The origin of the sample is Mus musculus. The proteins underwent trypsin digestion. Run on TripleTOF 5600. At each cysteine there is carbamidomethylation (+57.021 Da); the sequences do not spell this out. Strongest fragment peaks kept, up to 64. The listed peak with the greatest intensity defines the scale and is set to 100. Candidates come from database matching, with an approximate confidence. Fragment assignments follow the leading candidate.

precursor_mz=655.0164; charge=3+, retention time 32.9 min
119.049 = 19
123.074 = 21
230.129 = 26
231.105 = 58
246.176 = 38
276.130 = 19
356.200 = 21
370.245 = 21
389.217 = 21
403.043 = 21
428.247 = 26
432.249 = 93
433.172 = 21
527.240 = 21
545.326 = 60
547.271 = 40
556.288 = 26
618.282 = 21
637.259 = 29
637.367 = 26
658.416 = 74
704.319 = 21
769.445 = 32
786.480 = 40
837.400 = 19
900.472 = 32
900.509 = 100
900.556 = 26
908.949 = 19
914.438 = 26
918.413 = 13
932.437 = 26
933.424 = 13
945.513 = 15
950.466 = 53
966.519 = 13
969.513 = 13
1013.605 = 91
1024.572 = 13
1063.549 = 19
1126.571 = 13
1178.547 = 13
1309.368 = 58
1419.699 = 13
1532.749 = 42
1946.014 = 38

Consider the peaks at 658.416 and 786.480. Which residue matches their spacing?
A gap of 128.064 fits glutamine (Q), residue mass 128.059.

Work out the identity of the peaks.
900.51 -> y8; 432.25 -> y4; 1013.61 -> y9; 658.42 -> y6; 545.33 -> y5; 786.48 -> y7; 769.45 -> y7-NH3; 556.29 -> b5-H2O; 932.44 -> b8-H2O; 389.22 -> b3; 704.32 -> b6-NH3; 276.13 -> b2; 933.42 -> b8-NH3

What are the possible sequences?
QFLGQM[Oxidation]TQLNQLLGEVK, very high

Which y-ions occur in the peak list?
y4, y5, y6, y7, y8 and y9.

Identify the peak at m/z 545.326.
The ion y5 gives the peak at m/z 545.326; it corresponds to the last 5 residues (LGEVK), charge 1+.

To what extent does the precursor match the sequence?
The expected m/z is 655.0154, making the error +1.5 ppm.

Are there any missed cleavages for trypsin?
Zero.